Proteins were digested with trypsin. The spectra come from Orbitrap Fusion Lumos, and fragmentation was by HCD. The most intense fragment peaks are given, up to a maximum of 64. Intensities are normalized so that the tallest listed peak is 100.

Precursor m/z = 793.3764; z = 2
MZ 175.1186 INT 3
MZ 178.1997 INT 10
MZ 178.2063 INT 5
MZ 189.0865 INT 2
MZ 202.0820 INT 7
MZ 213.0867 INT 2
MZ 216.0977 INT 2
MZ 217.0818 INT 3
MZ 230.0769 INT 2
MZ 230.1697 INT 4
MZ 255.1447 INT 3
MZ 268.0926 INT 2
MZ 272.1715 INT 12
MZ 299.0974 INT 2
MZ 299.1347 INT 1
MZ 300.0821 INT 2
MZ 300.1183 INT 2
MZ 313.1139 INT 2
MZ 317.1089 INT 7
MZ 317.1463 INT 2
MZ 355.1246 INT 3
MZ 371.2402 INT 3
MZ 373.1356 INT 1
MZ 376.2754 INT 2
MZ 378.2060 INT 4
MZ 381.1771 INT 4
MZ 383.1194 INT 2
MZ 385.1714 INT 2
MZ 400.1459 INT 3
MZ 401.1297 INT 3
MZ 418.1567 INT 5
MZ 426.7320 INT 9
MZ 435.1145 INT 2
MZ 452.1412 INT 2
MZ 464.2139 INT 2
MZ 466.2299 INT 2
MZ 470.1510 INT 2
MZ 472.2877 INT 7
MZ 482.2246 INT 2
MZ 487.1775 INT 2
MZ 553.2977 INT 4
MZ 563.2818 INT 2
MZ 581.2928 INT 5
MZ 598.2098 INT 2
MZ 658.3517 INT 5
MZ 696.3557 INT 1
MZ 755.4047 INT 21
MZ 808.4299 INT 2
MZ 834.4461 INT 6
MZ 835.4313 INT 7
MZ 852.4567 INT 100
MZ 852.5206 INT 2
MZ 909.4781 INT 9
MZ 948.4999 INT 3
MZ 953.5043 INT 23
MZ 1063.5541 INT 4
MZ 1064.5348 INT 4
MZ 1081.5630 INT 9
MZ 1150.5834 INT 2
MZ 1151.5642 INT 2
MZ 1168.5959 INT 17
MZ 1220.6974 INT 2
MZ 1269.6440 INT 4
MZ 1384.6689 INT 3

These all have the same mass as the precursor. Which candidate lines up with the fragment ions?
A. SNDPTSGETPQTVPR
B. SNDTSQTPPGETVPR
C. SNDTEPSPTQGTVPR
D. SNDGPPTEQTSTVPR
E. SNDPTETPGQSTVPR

SNDTSQTPPGETVPR, choice B.

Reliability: confident, 99%
Peak annotations: y1 175.12; y2 272.17; y3 371.24; y4 472.29; y6 658.35; y7 755.40; y7++ 378.21; y8 852.46; y8++ 426.73; y9 953.50; y10 1081.56; y11 1168.60; y12 1269.64; y13 1384.67; b2 202.08; b3 317.11; b4 418.16; y2-NH3 255.14; y8-H2O 834.45; y8-NH3 835.43; y10-H2O 1063.55; y10-NH3 1064.53; y11-H2O 1150.58; y11-NH3 1151.56; b3-H2O 299.10; b3-NH3 300.08; b4-H2O 400.15; b4-NH3 401.13; b5-H2O 487.18; internal TS 189.09; internal SQ 216.10; internal DT 217.08; internal ND 230.08; internal TSQ-H2O 299.13; internal TSQ 317.15; internal PPGE 381.18; internal PGET 385.17; internal PPGET 482.22; internal PPGETV 581.29